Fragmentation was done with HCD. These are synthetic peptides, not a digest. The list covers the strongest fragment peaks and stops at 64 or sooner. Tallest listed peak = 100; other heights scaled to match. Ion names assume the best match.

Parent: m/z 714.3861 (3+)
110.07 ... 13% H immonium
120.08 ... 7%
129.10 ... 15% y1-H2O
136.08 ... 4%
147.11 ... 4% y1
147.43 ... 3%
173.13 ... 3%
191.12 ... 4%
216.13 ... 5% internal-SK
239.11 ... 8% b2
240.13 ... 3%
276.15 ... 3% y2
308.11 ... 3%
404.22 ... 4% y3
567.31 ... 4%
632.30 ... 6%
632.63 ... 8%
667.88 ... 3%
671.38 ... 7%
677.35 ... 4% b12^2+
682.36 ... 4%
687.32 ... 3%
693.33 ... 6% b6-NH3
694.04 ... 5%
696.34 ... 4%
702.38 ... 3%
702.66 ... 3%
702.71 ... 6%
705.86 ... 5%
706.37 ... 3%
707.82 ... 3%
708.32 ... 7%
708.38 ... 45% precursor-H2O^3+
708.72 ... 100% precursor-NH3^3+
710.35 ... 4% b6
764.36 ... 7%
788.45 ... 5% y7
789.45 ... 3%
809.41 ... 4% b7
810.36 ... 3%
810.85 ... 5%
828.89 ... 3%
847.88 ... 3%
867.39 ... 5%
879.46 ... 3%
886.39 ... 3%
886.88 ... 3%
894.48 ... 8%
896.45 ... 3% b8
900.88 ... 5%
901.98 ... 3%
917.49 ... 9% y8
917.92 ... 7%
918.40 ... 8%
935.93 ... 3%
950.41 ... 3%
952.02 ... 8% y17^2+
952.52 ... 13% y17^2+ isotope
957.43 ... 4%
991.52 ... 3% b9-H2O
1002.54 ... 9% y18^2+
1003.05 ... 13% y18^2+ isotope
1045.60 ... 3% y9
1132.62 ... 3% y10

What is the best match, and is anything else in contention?
#1 HTTLQEVSLSKESLAIQEK (prob. 99%)